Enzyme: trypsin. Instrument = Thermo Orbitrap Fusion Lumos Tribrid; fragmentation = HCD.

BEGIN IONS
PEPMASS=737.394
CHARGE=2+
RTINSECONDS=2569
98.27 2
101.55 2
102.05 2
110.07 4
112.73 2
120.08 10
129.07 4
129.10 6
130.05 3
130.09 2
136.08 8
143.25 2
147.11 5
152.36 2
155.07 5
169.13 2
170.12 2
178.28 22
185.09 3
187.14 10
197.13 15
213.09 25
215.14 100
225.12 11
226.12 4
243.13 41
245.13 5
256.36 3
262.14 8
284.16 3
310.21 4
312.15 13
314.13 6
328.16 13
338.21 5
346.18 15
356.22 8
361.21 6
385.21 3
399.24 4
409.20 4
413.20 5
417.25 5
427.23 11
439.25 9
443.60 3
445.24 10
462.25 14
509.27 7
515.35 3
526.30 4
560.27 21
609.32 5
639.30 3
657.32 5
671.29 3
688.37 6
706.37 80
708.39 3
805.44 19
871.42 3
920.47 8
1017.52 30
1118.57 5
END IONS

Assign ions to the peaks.
147.11 is y_1; 262.14 is y_2; 361.21 is y_3; 462.25 is y_4; 609.32 is y_5; 706.37 is y_6; 805.44 is y_7; 920.47 is y_8; 1017.52 is y_9; 509.27 is y_9 2+; 1118.57 is y_10; 243.13 is b_2; 356.22 is b_3; 129.10 is y_1-H2O; 130.09 is y_1-NH3; 688.37 is y_6-H2O; 225.12 is b_2-H2O; 338.21 is b_3-H2O; 439.25 is b_4-H2O; 102.05 is a_1; 215.14 is a_2; 169.13 is int(VP-CO); 185.09 is int(PD-CO); 197.13 is int(VP); 213.09 is int(PD); 245.13 is int(PF); 312.15 is int(PDV); 314.13 is int(TPD); 328.16 is int(PFT-H2O); 346.18 is int(PFT); 409.20 is int(PDVP); 413.20 is int(TPDV); 445.24 is int(VPFT); 560.27 is int(PFTVD); 657.32 is int(PDVPFT); 120.08 is imm(F)

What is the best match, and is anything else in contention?
EIITPDVPFTVDK (99%)